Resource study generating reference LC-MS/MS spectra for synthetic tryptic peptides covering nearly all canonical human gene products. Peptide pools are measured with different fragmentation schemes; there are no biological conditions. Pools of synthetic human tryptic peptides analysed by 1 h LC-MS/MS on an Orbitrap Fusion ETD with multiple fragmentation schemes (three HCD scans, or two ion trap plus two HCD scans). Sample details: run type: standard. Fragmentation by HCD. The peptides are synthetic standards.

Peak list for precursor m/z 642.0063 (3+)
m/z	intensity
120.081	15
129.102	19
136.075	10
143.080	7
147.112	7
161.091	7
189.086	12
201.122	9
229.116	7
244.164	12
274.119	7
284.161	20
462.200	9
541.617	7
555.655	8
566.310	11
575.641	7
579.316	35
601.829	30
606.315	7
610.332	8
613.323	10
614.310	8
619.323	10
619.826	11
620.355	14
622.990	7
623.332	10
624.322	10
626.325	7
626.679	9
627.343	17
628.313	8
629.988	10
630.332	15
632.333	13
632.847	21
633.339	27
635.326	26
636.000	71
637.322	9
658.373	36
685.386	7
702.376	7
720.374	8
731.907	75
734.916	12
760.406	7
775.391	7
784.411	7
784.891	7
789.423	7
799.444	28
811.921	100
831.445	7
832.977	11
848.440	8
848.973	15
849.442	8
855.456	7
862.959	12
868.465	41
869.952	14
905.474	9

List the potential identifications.
STLC(+57.02)FLADSVSPRFVPK
Probability correct: 99%

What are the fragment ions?
ion	m/z
y14 2+	811.921
y13 2+	731.907
p-H2O 3+	636.000
y15 2+	868.465
y12 2+	658.373
y11 2+	601.829
b3-H2O	284.161
y1-H2O	129.102
immonium F	120.081
y2	244.164
b2	189.086
y10 2+	566.310
b4	462.200
b7-H2O	775.391
a2	161.091
y1	147.112
y14 3+	541.617